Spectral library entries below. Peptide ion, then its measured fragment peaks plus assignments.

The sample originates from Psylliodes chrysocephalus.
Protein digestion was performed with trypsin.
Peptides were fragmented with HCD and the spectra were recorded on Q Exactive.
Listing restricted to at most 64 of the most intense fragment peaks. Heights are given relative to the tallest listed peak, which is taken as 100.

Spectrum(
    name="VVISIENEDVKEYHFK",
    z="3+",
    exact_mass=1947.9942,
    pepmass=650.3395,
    ions={136.076: (7, "immonium Y"), 147.113: (15, "y1+"), 171.149: (100, "a2+"), 173.128: (27, "internal IS-CO"), 185.165: 12, 187.144: 5, 199.144: (62, "b2+"), 201.124: (23, "internal IS"), 212.103: 7, 215.139: (10, "internal IE-CO"), 237.123: 8, 243.133: (5, "internal IE"), 244.092: (13, "internal EN"), 244.166: 10, 247.108: 23, 251.150: 7, 255.145: 9, 283.109: 5, 294.181: (18, "y2+"), 296.196: 10, 300.169: 5, 311.107: 12, 318.181: 6, 333.196: 9, 351.202: 21, 410.173: 11, 431.238: (11, "y3+"), 508.770: 6, 520.316: 7, 523.298: 8, 594.305: (11, "y4+"), 596.825: 20, 645.287: 10, 646.292: 11, 654.815: (13, "y10++"), 710.330: (10, "y11-H2O++"), 710.834: (11, "y11-H2O++ 13C"), 719.337: (29, "y11++"), 723.347: (9, "y5+"), 775.877: (22, "y12++"), 783.376: 7, 810.389: (5, "y13-H2O++"), 810.883: (8, "y13-NH3++"), 819.394: (62, "y13++"), 851.437: (16, "y6+"), 852.425: 6, 867.435: (8, "b8-NH3+"), 867.924: 7, 869.394: 5, 875.937: (57, "y14++"), 888.445: 6, 889.442: 11, 925.961: 6, 946.533: 7, 950.508: (8, "y7+"), 1016.539: 14, 1048.526: 5, 1065.543: (9, "y8+"), 1066.530: 6, 1194.570: (5, "y9+"), 1291.573: 6, 1308.619: (11, "y10+"), 1437.660: (9, "y11+"), 1438.642: 7}
)
Probability: 0.99